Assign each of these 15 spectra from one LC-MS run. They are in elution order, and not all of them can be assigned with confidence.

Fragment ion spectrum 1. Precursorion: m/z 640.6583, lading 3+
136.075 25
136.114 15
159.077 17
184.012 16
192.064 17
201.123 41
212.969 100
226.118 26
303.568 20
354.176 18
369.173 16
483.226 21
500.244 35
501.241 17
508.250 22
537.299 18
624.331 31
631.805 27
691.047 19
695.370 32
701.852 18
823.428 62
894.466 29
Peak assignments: {"y5": 537.299, "y6 +S": 624.331, "y7 +A": 695.370, "y9 +GA": 823.428, "y10 +A": 894.466, "b2 +VT": 201.123, "b5 +NGQ": 500.244, "y15-17^2": 701.852, "b4-18": 354.176, "internal-AS": 159.077, "internal-QP": 226.118, "imm(Y)": 136.075}
Suggested sequence: VTNGQPQQATAGAASGGYIK at M+1
Assignment confidence: 90%
Competing matches: -
Formula: C81H131N25O29
Calculated mass: 1917.9545 Da
Explained intensity: 55%
Bond coverage: 7 of 19
Taxon: Bos taurus
Order taken from the database: V1-T2, N3-Q5, P6-T10, G12-A13, G16-K20

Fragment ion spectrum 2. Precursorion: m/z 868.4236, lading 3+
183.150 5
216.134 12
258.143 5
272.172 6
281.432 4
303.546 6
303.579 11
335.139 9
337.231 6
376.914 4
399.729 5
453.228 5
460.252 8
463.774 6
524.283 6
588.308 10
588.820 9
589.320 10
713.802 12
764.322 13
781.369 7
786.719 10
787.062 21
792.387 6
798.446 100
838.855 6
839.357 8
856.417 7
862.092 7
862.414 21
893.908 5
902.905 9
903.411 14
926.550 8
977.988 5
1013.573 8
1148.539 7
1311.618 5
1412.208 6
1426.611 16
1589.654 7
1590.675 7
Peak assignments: {"y4": 460.252, "y5 +Q": 588.308, "y7 +PI": 798.446, "y7^2": 399.729, "y8 +K": 926.550, "y8^2": 463.774, "y9 +S": 1013.573, "y10^2 +Y": 588.820, "y13^2 +EYD": 792.387, "b11": 1426.611, "b11^2": 713.802, "b12 +Y": 1589.654, "b13^2 +S": 838.855, "b14^2 +K": 902.905, "y2-17": 258.143, "b14-18^2": 893.908, "precursor-18^3": 862.092, "precursor-17^3": 862.414, "internal-SK": 216.134, "internal-PIQGQ": 524.283, "y10^2 isotope": 589.320, "b13^2 isotope": 839.357, "b14^2 isotope": 903.411}
Suggested sequence: EDFKERVDEYDYSKPIQGQQK at M+1
Assignment confidence: 90%
Competing matches: -
Formula: C114H172N30O40
Calculated mass: 2601.2347 Da
Explained intensity: 67%
Bond coverage: 7 of 20
Order taken from the database: E1-D8, E9-D11, P15-I16, G18-K21

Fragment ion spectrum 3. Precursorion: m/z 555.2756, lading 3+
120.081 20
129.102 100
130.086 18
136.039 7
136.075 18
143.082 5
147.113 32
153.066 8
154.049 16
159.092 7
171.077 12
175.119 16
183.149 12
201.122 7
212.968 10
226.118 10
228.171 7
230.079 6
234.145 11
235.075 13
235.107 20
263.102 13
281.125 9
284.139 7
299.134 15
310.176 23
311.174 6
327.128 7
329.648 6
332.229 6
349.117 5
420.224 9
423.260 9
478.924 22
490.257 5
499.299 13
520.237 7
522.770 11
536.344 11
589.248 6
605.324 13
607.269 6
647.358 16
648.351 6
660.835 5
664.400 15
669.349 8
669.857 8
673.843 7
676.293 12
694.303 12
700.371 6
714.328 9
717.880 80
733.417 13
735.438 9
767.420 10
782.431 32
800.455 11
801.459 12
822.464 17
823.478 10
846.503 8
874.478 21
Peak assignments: {"y1 +K": 147.113, "y2 +Y": 310.176, "y3 +L": 423.260, "y4 +L": 536.344, "y5 +Q": 664.400, "y6 +A": 735.438, "y7 +S": 822.464, "b4": 520.237, "b5 +S": 607.269, "b6 +S": 694.303, "y1-18": 129.102, "y1-17": 130.086, "b6-18": 676.293, "imm(F)": 120.081, "imm(Y)": 136.075}
Suggested sequence: KEDFSSM[Oxidation]SAQLLYK at M+1
Assignment confidence: 99%
Competing matches: -
Formula: C73H115N17O25S
Calculated mass: 1661.7971 Da
Explained intensity: 35%
Bond coverage: 10 of 13
Taxon: Bos taurus
Order taken from the database: K1-F4

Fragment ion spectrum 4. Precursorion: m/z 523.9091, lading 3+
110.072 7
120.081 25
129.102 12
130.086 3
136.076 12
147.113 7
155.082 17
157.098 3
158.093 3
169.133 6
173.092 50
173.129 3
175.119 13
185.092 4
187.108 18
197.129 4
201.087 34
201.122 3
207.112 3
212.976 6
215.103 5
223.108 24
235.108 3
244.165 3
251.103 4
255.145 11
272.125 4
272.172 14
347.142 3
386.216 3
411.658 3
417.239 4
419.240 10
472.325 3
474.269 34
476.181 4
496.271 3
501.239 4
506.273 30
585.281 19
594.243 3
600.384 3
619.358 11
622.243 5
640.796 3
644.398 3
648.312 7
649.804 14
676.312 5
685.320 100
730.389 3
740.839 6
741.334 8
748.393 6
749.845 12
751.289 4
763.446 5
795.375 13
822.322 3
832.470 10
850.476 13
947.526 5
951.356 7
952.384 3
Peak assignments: {"y1 +R": 175.119, "y2 +P": 272.172, "y3 +F": 419.240, "y4 +S": 506.273, "y5 +L": 619.358, "y6 +E": 748.393, "y10^2": 585.281, "y11^2 +E": 649.804, "y12^2 +A": 685.320, "y13^2 +E": 749.845, "b2 +AE": 201.087, "b3 +A": 272.125, "b8": 822.322, "b9 +E": 951.356, "y1-17": 158.093, "y2-17": 255.145, "y6-18": 730.389, "y11-18^2": 640.796, "y12-18^2": 676.312, "y13-18^2": 740.839, "y13-17^2": 741.334, "a2": 173.092, "internal-LS-28": 173.129, "internal-LS": 201.122, "internal-SF-28": 207.112, "internal-SF": 235.108, "imm(F)": 120.081}
Suggested sequence: AEAEAQAEELSFPR, carrying a sodium ion in place of a proton (+21.982 Da) at an undetermined site
Assignment confidence: 90%
Competing matches: -
Taxon: Bos taurus

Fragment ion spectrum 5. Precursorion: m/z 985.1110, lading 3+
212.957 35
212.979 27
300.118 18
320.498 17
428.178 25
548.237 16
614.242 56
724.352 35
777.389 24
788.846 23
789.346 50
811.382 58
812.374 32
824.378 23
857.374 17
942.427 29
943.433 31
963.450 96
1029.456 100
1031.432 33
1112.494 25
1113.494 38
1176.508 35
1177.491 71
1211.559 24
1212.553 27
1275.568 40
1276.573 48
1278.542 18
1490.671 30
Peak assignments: {"y6": 724.352, "y7 +S": 811.382, "y8 +M": 942.427, "y9 +S": 1029.456, "y10 +M[Oxidation]": 1176.508, "y11 +V": 1275.568, "b8": 777.389, "b10 +GE": 963.450, "b16^2": 788.846, "y10-64": 1112.494, "y11-64": 1211.559, "internal-PSD": 300.118, "internal-PSDQ": 428.178, "internal-PSDQAD": 614.242, "b16^2 isotope": 789.346, "y8 isotope": 943.433, "y10-64 isotope": 1113.494, "y11-64 isotope": 1212.553, "y11 isotope": 1276.573}
Suggested sequence: SKGGNIGYGEPSDQADVVM[Oxidation]SMSTDDFVK at M+3
Assignment confidence: 90%
Competing matches: -
Formula: C123H192N32O48S2
Calculated mass: 2949.3008 Da
Explained intensity: 71%
Bond coverage: 9 of 27
Taxon: Bos taurus
Order taken from the database: S1-Y8, G9-E10, P11-D16, T23-K28

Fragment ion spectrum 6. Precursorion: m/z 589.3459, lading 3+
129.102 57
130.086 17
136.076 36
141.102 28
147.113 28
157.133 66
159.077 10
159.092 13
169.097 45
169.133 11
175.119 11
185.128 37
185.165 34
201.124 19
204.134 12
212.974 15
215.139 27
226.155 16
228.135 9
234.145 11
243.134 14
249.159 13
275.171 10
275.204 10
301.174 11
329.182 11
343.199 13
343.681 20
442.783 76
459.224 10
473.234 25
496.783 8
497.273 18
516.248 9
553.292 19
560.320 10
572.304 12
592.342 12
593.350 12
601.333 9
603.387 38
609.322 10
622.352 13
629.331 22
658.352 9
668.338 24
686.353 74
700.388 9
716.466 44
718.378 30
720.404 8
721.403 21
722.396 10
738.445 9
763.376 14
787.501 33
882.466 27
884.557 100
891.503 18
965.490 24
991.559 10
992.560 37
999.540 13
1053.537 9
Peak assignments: {"y1 +K": 147.113, "y2 +K": 275.204, "y6": 603.387, "y7 +I": 716.466, "y8 +A": 787.501, "y9 +P": 884.557, "y9^2": 442.783, "b4": 459.224, "b5 +G": 516.248, "b6 +I": 629.331, "b7 +G": 686.353, "b9 +PV": 882.466, "y1-18": 129.102, "y1-17": 130.086, "b7-64": 622.352, "b7-18": 668.338, "a6": 601.333, "internal-GIG": 228.135, "internal-AISG": 329.182, "internal-PAISGA": 497.273}
Suggested sequence: PTIM[Oxidation]GIGPVPAISGALKK
Assignment confidence: 98%
Competing matches: -
Formula: C80H140N20O22S
Calculated mass: 1765.0172 Da
Explained intensity: 44%
Bond coverage: 10 of 17
Taxon: Bos taurus
Order taken from the database: P1-M4, P8-V9, S13-L16

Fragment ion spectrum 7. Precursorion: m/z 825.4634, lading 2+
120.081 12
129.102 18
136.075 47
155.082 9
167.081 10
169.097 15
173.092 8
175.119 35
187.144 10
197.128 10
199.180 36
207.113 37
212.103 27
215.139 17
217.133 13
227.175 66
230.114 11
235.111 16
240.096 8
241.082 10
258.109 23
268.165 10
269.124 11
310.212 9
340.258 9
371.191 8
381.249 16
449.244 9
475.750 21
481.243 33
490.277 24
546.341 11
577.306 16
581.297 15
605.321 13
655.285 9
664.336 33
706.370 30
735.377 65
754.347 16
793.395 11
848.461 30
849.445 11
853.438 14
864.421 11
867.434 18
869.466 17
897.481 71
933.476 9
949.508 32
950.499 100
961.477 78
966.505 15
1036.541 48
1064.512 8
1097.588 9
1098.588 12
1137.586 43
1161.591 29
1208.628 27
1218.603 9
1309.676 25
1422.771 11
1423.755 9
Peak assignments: {"y1 +R": 175.119, "y4 +PAF": 490.277, "y5 +S": 577.306, "y6 +S": 664.336, "y7 +A": 735.377, "y8 +L": 848.461, "y9 +T": 949.508, "y10 +S": 1036.541, "y11 +T": 1137.586, "y12 +A": 1208.628, "y13 +T": 1309.676, "y14 +L": 1422.771, "b2 +LL": 227.175, "b3 +L": 340.258, "a2": 199.180, "imm(F)": 120.081}
Suggested sequence: LLLTATSTLASSPAFR at M+1
Assignment confidence: 99%
Competing matches: -
Formula: C74H125N19O23
Calculated mass: 1647.9196 Da
Explained intensity: 35%
Bond coverage: 12 of 15
Taxon: Bos taurus
Order taken from the database: P13-F15

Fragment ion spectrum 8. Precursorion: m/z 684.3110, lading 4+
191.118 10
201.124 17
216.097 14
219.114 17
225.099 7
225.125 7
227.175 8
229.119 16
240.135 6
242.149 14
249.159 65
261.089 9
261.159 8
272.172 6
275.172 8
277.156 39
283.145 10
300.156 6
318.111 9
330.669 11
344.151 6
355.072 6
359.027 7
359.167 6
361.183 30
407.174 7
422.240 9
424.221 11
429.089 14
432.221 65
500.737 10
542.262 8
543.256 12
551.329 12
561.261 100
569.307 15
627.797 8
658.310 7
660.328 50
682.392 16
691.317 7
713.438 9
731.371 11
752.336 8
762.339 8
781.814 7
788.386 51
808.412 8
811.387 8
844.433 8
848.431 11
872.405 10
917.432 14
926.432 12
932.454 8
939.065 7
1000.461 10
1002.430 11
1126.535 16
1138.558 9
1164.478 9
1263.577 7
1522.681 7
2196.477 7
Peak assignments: {"y3 +GER": 361.183, "y4 +A": 432.221, "y5 +E": 561.261, "y6 +V": 660.328, "y6^2": 330.669, "y7 +A": 731.371, "y8 +G": 788.386, "y9 +E": 917.432, "b2 +IY": 277.156, "b3 +F": 424.221, "b14": 1522.681, "y3-17": 344.151, "y5-18": 543.256, "y14-18^2": 762.339, "a2": 249.159, "internal-FA-28": 191.118, "internal-VE-28": 201.124, "internal-FA": 219.114, "internal-VE": 229.119, "internal-ME": 261.089, "internal-AVE": 300.156, "internal-MEG": 318.111}
Suggested sequence: IYFAGTETATHWSGYMEGAVEAGER at M+1
Assignment confidence: 90%
Competing matches: -
Formula: C121H173N31O40S
Calculated mass: 2732.2177 Da
Explained intensity: 59%
Bond coverage: 10 of 24
Taxon: Bos taurus
Order taken from the database: I1-Y2, A4-G14, Y15-M16, G23-R25

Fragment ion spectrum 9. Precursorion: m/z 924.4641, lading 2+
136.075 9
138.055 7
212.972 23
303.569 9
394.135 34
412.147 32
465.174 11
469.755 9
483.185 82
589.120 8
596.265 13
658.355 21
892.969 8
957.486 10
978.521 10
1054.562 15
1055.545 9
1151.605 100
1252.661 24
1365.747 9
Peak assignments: {"y5": 658.355, "y8 +PTT": 957.486, "y9 +P": 1054.562, "y10 +P": 1151.605, "y11 +T": 1252.661, "y12 +L": 1365.747, "b4": 412.147, "b5 +A": 483.185, "b6 +L": 596.265, "b4-18": 394.135, "b5-18": 465.174}
Suggested sequence: [Formyl]-DGPNALTPPPTTPEWVK
Assignment confidence: 35%
Competing matches: other, 65%

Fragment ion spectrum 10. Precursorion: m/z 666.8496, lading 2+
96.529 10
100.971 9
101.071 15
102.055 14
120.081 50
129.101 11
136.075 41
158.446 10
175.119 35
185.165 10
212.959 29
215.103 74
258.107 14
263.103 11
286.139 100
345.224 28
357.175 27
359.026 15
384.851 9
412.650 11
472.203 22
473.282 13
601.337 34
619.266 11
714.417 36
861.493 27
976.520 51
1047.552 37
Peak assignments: {"y1 +R": 175.119, "y3 +GI": 345.224, "y4 +Q": 473.282, "y5 +Q": 601.337, "y6 +I": 714.417, "y7 +F": 861.493, "y8 +D": 976.520, "y9 +A": 1047.552, "b2 +[Formyl]-SV": 215.103, "b3 +A": 286.139, "b4 +A": 357.175, "b5 +D": 472.203, "b6 +F": 619.266, "internal-AAD": 258.107, "internal-DF": 263.103, "imm(Q)": 101.071, "imm(F)": 120.081}
Suggested sequence: [Formyl]-SVAADFIQQGIR
Assignment confidence: 90%
Competing matches: -
Formula: C58H93N17O19
Calculated mass: 1331.6834 Da
Explained intensity: 78%
Bond coverage: 9 of 11
Taxon: Bos taurus
Order taken from the database: S1-V2, G10-I11

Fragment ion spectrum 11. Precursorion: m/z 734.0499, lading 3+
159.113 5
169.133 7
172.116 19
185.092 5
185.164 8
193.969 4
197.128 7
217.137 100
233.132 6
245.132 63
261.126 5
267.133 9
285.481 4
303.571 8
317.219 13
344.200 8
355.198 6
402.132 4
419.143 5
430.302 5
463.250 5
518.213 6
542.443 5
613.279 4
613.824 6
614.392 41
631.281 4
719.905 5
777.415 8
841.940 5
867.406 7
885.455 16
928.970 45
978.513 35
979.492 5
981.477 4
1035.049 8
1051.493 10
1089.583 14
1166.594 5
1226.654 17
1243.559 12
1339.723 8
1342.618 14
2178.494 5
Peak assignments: {"y3 +GLK": 317.219, "y3^2": 159.113, "y4 +L": 430.302, "y6 +PS": 614.392, "y10": 1089.583, "y11 +H": 1226.654, "y11^2": 613.824, "y12 +L": 1339.723, "y13^2 +V": 719.905, "y14^2 +D": 777.415, "y15^2 +E": 841.940, "y16^2 +S": 885.455, "y17^2 +S": 928.970, "y18^2 +V": 978.513, "y19^2 +L": 1035.049, "b2 +ML": 245.132, "b3 +V": 344.200, "a2": 217.137, "internal-VP-28": 169.133, "internal-PS": 185.092, "internal-VP": 197.128, "internal-AVPS": 355.198, "internal-SSED": 419.143}
Suggested sequence: MLVSSEDVLHSW[Dioxidation]AVPSLGLK
Assignment confidence: 85%
Competing matches: other, 15%
Formula: C98H158N24O31S
Calculated mass: 2199.1246 Da
Explained intensity: 74%
Bond coverage: 13 of 19
Order taken from the database: S11-V14, P15-S16, G18-K20

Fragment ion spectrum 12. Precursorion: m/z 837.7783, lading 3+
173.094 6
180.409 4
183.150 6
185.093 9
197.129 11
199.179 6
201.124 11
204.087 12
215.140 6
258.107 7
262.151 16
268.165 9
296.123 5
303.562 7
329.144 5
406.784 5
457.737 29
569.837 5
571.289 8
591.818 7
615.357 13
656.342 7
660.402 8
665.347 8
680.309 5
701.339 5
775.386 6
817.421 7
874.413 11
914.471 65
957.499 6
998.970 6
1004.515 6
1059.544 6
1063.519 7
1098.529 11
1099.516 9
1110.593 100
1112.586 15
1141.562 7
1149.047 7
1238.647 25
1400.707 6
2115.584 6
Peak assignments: {"y5": 615.357, "y7 +SD": 817.421, "y8 +P": 914.471, "y8^2": 457.737, "y10 +PV": 1110.593, "y12 +GA": 1238.647, "b7": 874.413, "b12^2": 665.347, "b13 +A": 1400.707, "b5-17^2": 329.144, "b10-18": 1141.562, "b10-18^2": 571.289, "b12-18^2": 656.342, "internal-AT": 173.094, "internal-PS": 185.093, "internal-PV": 197.129, "internal-SL": 201.124, "internal-TL": 215.140, "internal-APV": 268.165}
Suggested sequence: KM[Oxidation]DPWSLLATLGAPVPSDLQAQR at M+1
Assignment confidence: 70%
Competing matches: KMDPW[Oxidation]SLLATLGAPVPSDLQAQR at M+1, 15%
Taxon: Bos taurus

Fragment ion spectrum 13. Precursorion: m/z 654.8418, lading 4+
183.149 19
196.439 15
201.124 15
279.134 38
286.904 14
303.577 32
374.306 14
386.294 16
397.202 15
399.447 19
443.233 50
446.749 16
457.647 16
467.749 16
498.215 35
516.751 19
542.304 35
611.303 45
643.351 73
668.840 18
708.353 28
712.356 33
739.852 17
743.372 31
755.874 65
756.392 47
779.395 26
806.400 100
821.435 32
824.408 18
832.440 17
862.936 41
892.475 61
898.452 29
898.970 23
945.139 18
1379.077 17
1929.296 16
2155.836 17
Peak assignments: {"y4": 443.233, "y5 +V": 542.304, "y6 +T": 643.351, "y13^2": 668.840, "y14^2 +S": 712.356, "y15^2 +S": 755.874, "y16^2 +T": 806.400, "y17^2 +I": 862.936, "y18^2 +A": 898.452, "b4": 397.202, "b6 +VD": 611.303, "b7 +P": 708.353, "b8 +L": 821.435, "b9 +A": 892.475, "y10-17^2": 516.751, "a2": 183.149, "internal-SL": 201.124, "internal-PADVD": 498.215}
Suggested sequence: IPADVDPLAITSSLSSDGVLTVNGPR, carrying a sodium ion in place of a proton (+21.982 Da) at an undetermined site
Assignment confidence: 40%
Competing matches: other, 60%

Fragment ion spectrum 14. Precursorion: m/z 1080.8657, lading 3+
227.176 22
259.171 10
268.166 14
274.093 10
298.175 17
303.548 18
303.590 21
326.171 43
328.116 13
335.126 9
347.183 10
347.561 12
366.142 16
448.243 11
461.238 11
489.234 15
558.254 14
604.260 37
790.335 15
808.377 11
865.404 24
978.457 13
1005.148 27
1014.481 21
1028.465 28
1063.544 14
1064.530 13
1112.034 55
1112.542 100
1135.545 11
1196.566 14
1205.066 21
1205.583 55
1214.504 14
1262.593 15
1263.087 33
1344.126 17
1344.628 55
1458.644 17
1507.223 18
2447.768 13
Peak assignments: {"y4": 448.243, "y7 +SSW": 808.377, "y8 +G": 865.404, "y9 +Y": 1028.465, "y16^2": 978.457, "y19^2 +PVA": 1112.034, "y20^2 +W": 1205.066, "y21^2 +D": 1262.593, "y22^2 +Y": 1344.126, "b2 +LL": 227.176, "y20-17^2": 1196.566, "internal-PVA": 268.166, "internal-LPD": 326.171, "internal-PDIY": 489.234, "internal-PDIYD": 604.260, "internal-PDIYDW": 790.335, "y19^2 isotope": 1112.542, "y21^2 isotope": 1263.087, "y22^2 isotope": 1344.628}
Suggested sequence: LLPDIYDWPVALENWEQKYGSSWTAEK at M+2
Assignment confidence: 90%
Competing matches: -
Formula: C152H216N34O45
Calculated mass: 3237.5659 Da
Explained intensity: 60%
Bond coverage: 10 of 26
Taxon: Bos taurus
Order taken from the database: P3-I5, P9-A11, L12-K18, S21-W23, T24-K27

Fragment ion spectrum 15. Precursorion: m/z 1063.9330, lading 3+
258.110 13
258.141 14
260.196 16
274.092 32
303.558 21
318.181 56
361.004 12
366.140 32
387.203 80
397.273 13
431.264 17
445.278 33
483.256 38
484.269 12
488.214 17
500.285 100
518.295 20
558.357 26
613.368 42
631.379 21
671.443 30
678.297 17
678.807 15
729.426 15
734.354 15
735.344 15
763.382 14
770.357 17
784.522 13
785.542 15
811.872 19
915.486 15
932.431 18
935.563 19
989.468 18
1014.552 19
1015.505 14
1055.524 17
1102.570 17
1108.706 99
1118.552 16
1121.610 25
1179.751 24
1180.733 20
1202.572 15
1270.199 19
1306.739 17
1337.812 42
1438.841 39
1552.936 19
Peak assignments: {"y2 +LK": 260.196, "y4 +GQ": 445.278, "y5 +L": 558.357, "y6 +L": 671.443, "y7 +I": 784.522, "y10 +PNL": 1108.706, "y11 +A": 1179.751, "y13 +GT": 1337.812, "b3 +GFL": 318.181, "b4 +I": 431.264, "b5 +S": 518.295, "b6 +I": 631.379, "y26-18^2": 1270.199, "b5-18": 500.285, "b6-18": 613.368}
Suggested sequence: GFLISIPYSASIGGTATLTGTAPNLILLGQLK at M+2
Assignment confidence: 90%
Competing matches: -
Formula: C147H243N35O43
Calculated mass: 3186.7904 Da
Explained intensity: 44%
Bond coverage: 12 of 31
Taxon: Bos taurus
Order taken from the database: G1-L3, P7-T19, G20-T21, P23-L25, G29-Q30, L31-K32

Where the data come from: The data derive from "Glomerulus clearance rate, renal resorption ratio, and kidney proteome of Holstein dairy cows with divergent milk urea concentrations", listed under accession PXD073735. The sample under study is from Bos taurus. The sample: strain: German Holstein; material: kidney cortex and medulla; medium: total mixed ration, 15% crude protein. Proteolysis was carried out with trypsin. Mass spectrometer used: Q Exactive HF.